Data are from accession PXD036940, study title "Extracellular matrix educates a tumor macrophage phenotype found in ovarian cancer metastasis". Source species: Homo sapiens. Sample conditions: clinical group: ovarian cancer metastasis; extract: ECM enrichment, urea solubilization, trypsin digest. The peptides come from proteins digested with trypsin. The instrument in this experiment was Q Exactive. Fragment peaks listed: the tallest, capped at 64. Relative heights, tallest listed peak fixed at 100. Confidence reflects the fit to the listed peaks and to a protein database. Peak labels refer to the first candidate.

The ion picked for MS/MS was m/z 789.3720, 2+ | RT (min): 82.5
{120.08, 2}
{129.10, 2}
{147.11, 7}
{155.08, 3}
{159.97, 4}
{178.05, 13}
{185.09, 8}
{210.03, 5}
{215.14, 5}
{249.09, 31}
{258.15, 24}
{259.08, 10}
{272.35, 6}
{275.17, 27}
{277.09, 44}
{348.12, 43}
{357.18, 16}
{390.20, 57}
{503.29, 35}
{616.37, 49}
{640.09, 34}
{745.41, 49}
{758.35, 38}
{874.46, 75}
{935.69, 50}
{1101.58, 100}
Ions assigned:
129.10 → y(1)-H2O
147.11 → y(1)
249.09 → a(2)
258.15 → y(2)-NH3
259.08 → b(2)-H2O
275.17 → y(2)
277.09 → b(2)
348.12 → b(3)
357.18 → int(ENL)
390.20 → y(3)
503.29 → y(4)
616.37 → y(5)
745.41 → y(6)
874.46 → y(7)
1101.58 → y(9)
Peptide candidates:
  M(+15.99)EAENLEQ(+0.98)LIDQK, probability 0.99
Mods: oxidation on M1 and deamidation on Q8
Formula: C65H108N16O27S
Theoretical neutral mass: 1576.7291 Da
Explained intensity: 77%
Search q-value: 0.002
Protein's organism: Homo sapiens
Order not fixed by the main ion series: M1-E2, N5-L6